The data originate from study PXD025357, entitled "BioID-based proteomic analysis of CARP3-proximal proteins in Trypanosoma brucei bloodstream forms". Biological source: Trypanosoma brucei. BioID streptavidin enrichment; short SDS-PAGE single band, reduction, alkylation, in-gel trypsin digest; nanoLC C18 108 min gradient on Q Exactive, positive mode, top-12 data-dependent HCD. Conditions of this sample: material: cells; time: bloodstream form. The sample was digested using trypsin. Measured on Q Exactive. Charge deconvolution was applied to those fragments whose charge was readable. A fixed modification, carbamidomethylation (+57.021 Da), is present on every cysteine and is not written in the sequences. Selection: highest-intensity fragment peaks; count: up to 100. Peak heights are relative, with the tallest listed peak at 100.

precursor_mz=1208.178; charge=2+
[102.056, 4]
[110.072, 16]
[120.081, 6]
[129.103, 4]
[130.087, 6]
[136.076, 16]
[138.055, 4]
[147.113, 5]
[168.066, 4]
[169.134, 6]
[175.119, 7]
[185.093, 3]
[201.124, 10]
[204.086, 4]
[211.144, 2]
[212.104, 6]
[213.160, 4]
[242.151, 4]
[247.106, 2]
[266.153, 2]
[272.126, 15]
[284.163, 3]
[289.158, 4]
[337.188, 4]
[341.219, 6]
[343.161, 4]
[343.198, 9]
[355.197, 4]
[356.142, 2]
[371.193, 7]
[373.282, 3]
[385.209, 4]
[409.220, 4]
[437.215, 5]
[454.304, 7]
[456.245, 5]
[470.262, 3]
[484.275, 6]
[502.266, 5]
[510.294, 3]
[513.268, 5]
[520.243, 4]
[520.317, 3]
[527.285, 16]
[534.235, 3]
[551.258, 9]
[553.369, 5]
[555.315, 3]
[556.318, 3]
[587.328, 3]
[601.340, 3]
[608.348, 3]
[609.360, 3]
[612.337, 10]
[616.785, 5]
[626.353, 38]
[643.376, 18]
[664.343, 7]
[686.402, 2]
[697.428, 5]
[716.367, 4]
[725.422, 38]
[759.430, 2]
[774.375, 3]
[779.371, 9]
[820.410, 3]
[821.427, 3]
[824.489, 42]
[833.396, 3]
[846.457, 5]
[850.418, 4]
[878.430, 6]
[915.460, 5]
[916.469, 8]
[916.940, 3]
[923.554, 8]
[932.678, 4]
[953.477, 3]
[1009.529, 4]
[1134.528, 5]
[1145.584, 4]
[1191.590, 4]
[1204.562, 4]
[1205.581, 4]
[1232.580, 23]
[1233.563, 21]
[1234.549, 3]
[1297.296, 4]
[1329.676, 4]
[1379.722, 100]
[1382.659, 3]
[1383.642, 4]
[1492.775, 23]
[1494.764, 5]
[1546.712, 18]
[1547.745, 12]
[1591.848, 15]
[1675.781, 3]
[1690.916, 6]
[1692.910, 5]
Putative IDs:
- VGDVIAAVVVIPSSVYSGGTQGLVK: 0.99
Mods: none; Theoretical neutral mass: 2414.3421 Da; Matched intensity: 48%; Cleavages seen: 13 of 24; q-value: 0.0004; Taxon: Trypanosoma brucei; Observed mass: 2414.341 Da; Stretches of unproven order: V1-D3, P12-V15, G18-V24
Peak annotations:
129.10  a2
130.09  y1-NH3
136.08  imm(Y)
147.11  y1
185.09  int PS
211.14  int IP
213.16  int VI
242.15  int AAV
272.13  b3
341.22  int AAVV
343.20  a4
371.19  b4
385.21  int GDVI
484.28  b5
555.32  b6
608.35  b7-H2O
626.35  b7
697.43  a8
725.42  b8
759.43  y8
824.49  b9
846.46  y9
923.55  b10
1009.53  y10
1379.72  y14
1492.78  y15
1591.85  y16
1690.92  y17